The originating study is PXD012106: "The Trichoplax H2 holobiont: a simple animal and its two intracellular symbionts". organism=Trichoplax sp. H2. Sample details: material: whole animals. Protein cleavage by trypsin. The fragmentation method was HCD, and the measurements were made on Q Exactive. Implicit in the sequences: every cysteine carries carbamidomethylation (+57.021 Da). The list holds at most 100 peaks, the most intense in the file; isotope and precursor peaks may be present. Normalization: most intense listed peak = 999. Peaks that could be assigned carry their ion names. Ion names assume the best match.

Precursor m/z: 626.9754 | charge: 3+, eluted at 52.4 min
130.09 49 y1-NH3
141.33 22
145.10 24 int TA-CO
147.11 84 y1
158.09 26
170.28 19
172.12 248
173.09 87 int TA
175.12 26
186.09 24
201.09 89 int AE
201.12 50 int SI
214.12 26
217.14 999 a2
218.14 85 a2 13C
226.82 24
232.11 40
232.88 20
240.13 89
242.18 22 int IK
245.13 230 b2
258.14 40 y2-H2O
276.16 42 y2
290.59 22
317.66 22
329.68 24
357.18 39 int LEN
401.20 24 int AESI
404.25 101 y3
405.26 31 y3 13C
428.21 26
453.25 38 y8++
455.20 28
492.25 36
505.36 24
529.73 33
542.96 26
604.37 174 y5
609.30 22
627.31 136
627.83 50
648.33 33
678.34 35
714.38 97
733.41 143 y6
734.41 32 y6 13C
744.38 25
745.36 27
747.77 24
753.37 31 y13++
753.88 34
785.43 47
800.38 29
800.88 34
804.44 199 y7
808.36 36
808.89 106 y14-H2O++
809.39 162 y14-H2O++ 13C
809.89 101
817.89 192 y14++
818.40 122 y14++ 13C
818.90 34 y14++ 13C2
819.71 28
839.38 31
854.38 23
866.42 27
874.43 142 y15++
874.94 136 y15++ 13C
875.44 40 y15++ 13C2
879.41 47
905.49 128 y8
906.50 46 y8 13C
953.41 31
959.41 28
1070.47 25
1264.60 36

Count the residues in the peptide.
Length: 16 residues.

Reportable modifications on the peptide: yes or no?
No modification to report.

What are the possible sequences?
{"MLENKDNETAESIKEK": "99%"}